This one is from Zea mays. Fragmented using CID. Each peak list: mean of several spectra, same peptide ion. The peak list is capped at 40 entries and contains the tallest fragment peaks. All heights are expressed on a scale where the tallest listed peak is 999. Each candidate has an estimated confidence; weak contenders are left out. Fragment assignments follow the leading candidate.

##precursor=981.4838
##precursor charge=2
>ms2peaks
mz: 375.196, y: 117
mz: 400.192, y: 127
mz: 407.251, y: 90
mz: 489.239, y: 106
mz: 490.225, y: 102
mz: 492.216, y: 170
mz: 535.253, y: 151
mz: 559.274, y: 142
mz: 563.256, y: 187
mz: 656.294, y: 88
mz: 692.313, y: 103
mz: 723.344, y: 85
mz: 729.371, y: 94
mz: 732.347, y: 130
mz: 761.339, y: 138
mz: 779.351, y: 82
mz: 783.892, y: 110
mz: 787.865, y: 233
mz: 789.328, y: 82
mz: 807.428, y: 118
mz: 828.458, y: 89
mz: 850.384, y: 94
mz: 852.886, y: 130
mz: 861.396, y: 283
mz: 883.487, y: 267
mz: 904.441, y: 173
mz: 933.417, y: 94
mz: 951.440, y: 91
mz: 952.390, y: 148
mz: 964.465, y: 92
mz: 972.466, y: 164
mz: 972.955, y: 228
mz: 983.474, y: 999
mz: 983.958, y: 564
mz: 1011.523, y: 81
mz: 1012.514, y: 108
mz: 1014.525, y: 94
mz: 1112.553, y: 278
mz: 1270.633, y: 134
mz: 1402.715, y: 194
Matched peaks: 407.251 = y3, 807.428 = y7, 1011.523 = y9, 1112.553 = y10, 1270.633 = y12, 375.196 = b3, 490.225 = b4, 692.313 = b6, 779.351 = b7, 850.384 = b8, 951.440 = b9, 761.339 = b7-18, 933.417 = b9-18, 972.466 = precursor-18(2+), 972.955 = precursor-17(2+)
Hits:
1. NFIDTTSATGFNSQAFLK | 0.90
Modifications: none
Calculated mass: 1960.9531 Da
Matched intensity: 28%
Bonds covered: 8 of 17